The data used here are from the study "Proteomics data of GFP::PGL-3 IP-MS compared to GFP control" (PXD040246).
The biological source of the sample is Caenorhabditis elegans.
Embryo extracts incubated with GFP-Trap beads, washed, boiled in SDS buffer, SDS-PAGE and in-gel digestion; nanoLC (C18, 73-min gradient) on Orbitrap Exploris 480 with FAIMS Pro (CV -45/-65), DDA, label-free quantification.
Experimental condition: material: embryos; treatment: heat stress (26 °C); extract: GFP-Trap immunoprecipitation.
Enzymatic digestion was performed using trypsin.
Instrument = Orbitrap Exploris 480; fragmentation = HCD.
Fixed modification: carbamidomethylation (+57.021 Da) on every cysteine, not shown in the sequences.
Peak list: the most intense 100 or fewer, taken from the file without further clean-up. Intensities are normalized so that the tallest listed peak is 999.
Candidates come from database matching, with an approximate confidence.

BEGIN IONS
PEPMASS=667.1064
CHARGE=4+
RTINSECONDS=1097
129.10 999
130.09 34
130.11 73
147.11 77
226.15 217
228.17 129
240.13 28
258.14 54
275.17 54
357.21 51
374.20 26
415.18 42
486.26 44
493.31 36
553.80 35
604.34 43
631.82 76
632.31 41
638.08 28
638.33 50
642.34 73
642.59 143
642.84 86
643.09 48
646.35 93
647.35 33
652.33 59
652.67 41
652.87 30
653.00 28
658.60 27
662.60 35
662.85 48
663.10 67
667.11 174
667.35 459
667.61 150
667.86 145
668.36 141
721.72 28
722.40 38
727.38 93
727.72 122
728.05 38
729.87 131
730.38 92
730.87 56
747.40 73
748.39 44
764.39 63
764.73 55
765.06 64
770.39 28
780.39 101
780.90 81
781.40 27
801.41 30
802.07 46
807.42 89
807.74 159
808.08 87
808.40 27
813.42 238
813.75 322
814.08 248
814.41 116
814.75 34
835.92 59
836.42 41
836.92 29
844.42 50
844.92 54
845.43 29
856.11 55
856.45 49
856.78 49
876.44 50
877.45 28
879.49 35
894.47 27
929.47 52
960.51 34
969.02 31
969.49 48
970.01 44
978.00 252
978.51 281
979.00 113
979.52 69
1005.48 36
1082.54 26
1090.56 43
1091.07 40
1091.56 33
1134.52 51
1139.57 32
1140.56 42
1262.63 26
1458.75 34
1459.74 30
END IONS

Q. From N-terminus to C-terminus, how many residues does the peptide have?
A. It contains 24 residues.

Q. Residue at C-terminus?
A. Lysine, symbol K.

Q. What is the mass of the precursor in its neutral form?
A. Take the m/z, subtract 1.00728, multiply what remains by 4, and you get 2664.396 Da.

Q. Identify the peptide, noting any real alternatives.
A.
#1 VKEEPKPAVQTPVKEEETGSNIQK (99%)

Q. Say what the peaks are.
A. 129.10 y(1)-H2O, 813.75 y(22)+++ isotope, 978.51 y(18)++ isotope, 978.00 y(18)++, 814.08 y(22)+++ 2nd isotope, 813.42 y(22)+++, 226.15 internal-PK, 642.59 y(23)++++ isotope, 729.87 y(13)++, 228.17 b(2), 727.72 y(20)+++ isotope, 814.41 y(22)+++ 3rd isotope, 780.39 y(14)++, 727.38 y(20)+++, 646.35 y(6), 642.84 y(23)++++ 2nd isotope, 780.90 y(14)++ isotope, 147.11 y(1), 631.82 y(11)++, 130.11 y(1)-H2O isotope, 747.40 y(7), 642.34 y(23)++++, 663.10 parent-NH3++++ isotope, 835.92 y(15)-NH3++, 652.33 y(18)+++, 856.11 y(23)+++, 844.92 y(15)++ isotope, 258.14 y(2)-NH3, 275.17 y(2), 929.47 y(17)++, 357.21 b(3), 1134.52 y(10), 876.44 y(8), 844.42 y(15)++, 856.45 y(23)+++ isotope, 856.78 y(23)+++ 2nd isotope, 662.85 parent-NH3++++, 969.49 y(18)-NH3++, 486.26 b(4), 748.39 y(7) isotope, 604.34 b(11)++, 1090.56 y(20)++, 632.31 y(11)++ isotope, 836.42 y(15)-NH3++ isotope, 652.67 y(18)+++ isotope, 1091.07 y(20)++ isotope, 728.05 y(20)+++ 2nd isotope, 1005.48 y(9), 493.31 internal-PKPAV, 662.60 parent-H2O++++, 879.49 b(8), 553.80 b(10)++, 130.09 y(1)-NH3, 1458.75 y(13), 1091.56 y(20)++ 2nd isotope, 1139.57 b(21)++, 969.02 y(18)-H2O++, 1459.74 y(13) isotope, 652.87 b(12)++, 845.43 y(15)++ 2nd isotope, 836.92 y(15)-NH3++ 2nd isotope, 653.00 y(18)+++ 2nd isotope, 877.45 y(8) isotope, 770.39 y(21)+++, 781.40 y(14)++ 2nd isotope, 1082.54 b(20)++, 1262.63 y(11), 374.20 y(7)++